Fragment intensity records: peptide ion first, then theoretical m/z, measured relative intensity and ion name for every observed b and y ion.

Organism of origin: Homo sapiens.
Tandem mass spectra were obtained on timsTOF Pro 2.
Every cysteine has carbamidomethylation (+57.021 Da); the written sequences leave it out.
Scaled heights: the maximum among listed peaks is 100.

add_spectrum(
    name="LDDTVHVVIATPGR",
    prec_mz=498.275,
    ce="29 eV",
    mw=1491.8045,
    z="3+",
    peak_mz=[229.118, 232.140, 251.143, 329.193, 341.164, 344.145, 357.219, 390.698, 430.241, 440.232, 475.283, 496.774, 501.278, 575.341, 582.817, 614.362, 632.854, 659.854, 681.320, 690.367, 713.430, 780.389, 812.499, 879.457, 949.558, 992.541, 1048.626, 1063.578],
    I=[20, 26, 31, 31, 31, 13, 31, 25, 23, 32, 23, 24, 22, 27, 23, 42, 25, 36, 42, 100, 36, 22, 52, 15, 39, 17, 13, 16],
    ion=["b2", "y2", "y5(2+)", "y3", "b6(2+)", "b3", "y7(2+)", "b7(2+)", "y4", "b8(2+)", "y9(2+)", "b9(2+)", "y5", "y11(2+)", "b11(2+)", "y6", "y12(2+)", "b13(2+)", "b6", "y13(2+)", "y7", "b7", "y8", "b8", "y9", "b9", "y10", "b10"]
)

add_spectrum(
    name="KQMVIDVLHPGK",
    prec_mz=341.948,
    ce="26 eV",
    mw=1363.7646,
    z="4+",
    peak_mz=[301.187, 383.216, 388.201, 438.246, 487.270, 551.330, 581.326, 650.398, 765.425],
    I=[100, 59, 50, 53, 53, 52, 31, 64, 26],
    ion=["y3", "y7(2+)", "b3", "y4", "b4", "y5", "b10(2+)", "y6", "y7"]
)

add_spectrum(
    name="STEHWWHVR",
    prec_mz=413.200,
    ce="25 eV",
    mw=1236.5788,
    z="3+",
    peak_mz=[274.187, 411.246, 460.736, 525.257, 575.781, 597.326, 641.268, 783.405, 920.464],
    I=[49, 58, 48, 31, 47, 53, 29, 100, 27],
    ion=["y2", "y3", "y6(2+)", "y7(2+)", "y8(2+)", "y4", "b5", "y5", "y6"]
)

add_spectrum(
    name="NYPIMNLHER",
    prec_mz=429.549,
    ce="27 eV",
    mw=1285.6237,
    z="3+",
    peak_mz=[304.162, 400.198, 441.220, 456.740, 505.266, 554.305, 586.798, 668.347, 799.388, 912.472],
    I=[28, 37, 31, 36, 48, 59, 30, 100, 68, 59],
    ion=["y2", "y6(2+)", "y3", "y7(2+)", "y8(2+)", "y4", "y9(2+)", "y5", "y6", "y7"]
)

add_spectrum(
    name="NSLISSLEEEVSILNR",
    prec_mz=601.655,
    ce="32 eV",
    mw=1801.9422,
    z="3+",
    peak_mz=[175.119, 289.162, 315.166, 402.246, 428.250, 515.330, 602.314, 602.362, 701.430, 715.398, 830.473, 959.516, 973.484, 1088.558, 1102.526, 1401.711],
    I=[4, 32, 41, 63, 47, 37, 32, 61, 100, 50, 44, 41, 35, 39, 13, 4],
    ion=["y1", "y2", "b3", "y3", "b4", "y4", "b6", "y5", "y6", "b7", "y7", "y8", "b9", "y9", "b10", "b13"]
)

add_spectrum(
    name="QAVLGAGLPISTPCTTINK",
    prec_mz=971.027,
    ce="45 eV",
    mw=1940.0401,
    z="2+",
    peak_mz=[261.156, 299.171, 374.240, 412.255, 469.277, 475.287, 540.314, 576.335, 597.336, 710.420, 736.366, 807.472, 833.419, 920.556, 934.466, 1007.588, 1021.498, 1108.636, 1134.582, 1231.635, 1344.719, 1401.741, 1472.778, 1529.799, 1642.883, 1680.899],
    I=[22, 57, 29, 29, 15, 13, 41, 30, 86, 100, 13, 17, 68, 26, 26, 15, 28, 20, 21, 78, 22, 12, 13, 16, 12, 14],
    ion=["y2", "b3", "y3", "b4", "b5", "y4", "b6", "y5", "b7", "b8", "y6", "b9", "y7", "b10", "y8", "b11", "y9", "b12", "y10", "y11", "y12", "y13", "y14", "y15", "y16", "b17"]
)

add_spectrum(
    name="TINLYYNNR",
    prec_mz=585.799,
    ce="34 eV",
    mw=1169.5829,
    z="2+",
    peak_mz=[215.139, 289.162, 329.182, 403.205, 442.266, 566.268, 605.329, 729.331, 842.416, 956.458],
    I=[26, 25, 22, 19, 17, 50, 11, 100, 34, 84],
    ion=["b2", "y2", "b3", "y3", "b4", "y4", "b5", "y5", "y6", "y7"]
)

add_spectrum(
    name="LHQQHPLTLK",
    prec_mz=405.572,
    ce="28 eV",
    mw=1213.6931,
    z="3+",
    peak_mz=[251.150, 254.137, 322.667, 361.245, 379.209, 474.329, 507.267, 571.381, 644.326, 741.379],
    I=[56, 6, 65, 72, 54, 57, 50, 98, 100, 50],
    ion=["b2", "b4(2+)", "b5(2+)", "y3", "b3", "y4", "b4", "y5", "b5", "b6"]
)

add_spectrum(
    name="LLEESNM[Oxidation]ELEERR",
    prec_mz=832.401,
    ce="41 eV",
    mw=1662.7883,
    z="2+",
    peak_mz=[460.263, 485.261, 589.305, 686.336, 831.432, 833.371, 978.467, 1092.510, 1179.542, 1308.585, 1437.627, 1550.712],
    I=[7, 57, 36, 75, 76, 85, 33, 76, 100, 56, 52, 16],
    ion=["y3", "b4", "y4", "b6", "y6", "b7", "y7", "y8", "y9", "y10", "y11", "y12"]
)

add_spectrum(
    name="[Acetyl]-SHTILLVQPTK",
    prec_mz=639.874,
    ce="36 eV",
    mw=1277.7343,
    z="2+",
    peak_mz=[248.160, 267.109, 345.213, 368.156, 473.272, 481.241, 572.340, 594.325, 685.424, 707.409, 798.508, 806.477, 911.592, 934.536, 1012.640, 1132.636],
    I=[49, 48, 82, 81, 62, 24, 48, 90, 81, 45, 47, 97, 100, 26, 50, 23],
    ion=["y2", "b2", "y3", "b3", "y4", "b4", "y5", "b5", "y6", "b6", "y7", "b7", "y8", "b8", "y9", "b10"]
)

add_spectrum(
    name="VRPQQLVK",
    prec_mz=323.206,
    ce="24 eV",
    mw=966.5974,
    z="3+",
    peak_mz=[246.181, 256.177, 356.721, 359.265, 481.288, 609.347, 615.382, 712.435, 722.431],
    I=[13, 100, 55, 33, 56, 42, 29, 32, 42],
    ion=["y2", "b2", "y6(2+)", "y3", "b4", "b5", "y5", "y6", "b6"]
)